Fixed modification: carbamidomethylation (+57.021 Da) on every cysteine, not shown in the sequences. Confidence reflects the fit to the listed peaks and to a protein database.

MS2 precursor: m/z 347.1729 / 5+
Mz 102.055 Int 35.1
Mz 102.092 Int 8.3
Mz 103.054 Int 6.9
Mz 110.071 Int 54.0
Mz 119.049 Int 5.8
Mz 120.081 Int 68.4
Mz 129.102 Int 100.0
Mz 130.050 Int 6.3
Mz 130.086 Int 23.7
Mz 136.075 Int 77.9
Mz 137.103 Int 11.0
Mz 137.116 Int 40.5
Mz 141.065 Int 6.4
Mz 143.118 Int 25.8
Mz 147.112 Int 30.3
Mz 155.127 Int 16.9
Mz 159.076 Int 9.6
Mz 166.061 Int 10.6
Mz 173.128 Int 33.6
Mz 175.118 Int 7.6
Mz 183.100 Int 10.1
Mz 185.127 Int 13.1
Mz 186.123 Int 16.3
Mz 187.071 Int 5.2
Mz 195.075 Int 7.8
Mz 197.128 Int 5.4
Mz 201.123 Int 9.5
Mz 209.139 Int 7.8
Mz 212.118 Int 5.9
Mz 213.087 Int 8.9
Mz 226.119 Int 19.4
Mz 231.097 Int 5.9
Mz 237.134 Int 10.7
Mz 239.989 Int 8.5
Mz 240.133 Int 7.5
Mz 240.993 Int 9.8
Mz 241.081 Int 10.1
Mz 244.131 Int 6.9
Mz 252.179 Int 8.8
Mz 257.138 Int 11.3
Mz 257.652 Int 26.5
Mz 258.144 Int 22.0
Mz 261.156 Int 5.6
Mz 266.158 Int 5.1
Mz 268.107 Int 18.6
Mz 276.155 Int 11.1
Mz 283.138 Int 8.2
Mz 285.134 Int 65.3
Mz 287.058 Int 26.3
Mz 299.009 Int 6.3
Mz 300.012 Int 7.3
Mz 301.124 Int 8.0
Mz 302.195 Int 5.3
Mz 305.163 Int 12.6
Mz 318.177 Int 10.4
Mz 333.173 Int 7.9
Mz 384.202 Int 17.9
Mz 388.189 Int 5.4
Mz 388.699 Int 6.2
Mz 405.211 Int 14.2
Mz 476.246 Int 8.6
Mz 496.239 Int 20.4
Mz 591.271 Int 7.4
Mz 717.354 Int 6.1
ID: FHVEEEGKGKDASGNK (firm)
Explained intensity: 42%
Bonds covered: 9 of 15
Protein: Phosphoglycerate kinase 1 (PGK1, P00558)
Location: 124-139
Organism: Homo sapiens
Residues whose order the peaks leave open: F1-H2, E4-K8, G9-K10
Fragment matches: 102.06 -> Imm-E, 110.07 -> Imm-H, 120.08 -> Imm-F, 129.10 -> y1-H2O, 130.09 -> y1-NH3, 147.11 -> y1, 244.13 -> y2-NH3, 257.14 -> a2, 261.16 -> y2, 285.13 -> b2, 318.18 -> y3, 384.20 -> b3, 388.70 -> y8++, 405.21 -> y4, 476.25 -> y5, 591.27 -> y6

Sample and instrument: The sample under study is from Homo sapiens. Experimental condition: material: breast tumour tissue (FFPE) spiked with super-SILAC mix. Proteins were digested with trypsin. Tandem mass spectra were obtained by HCD.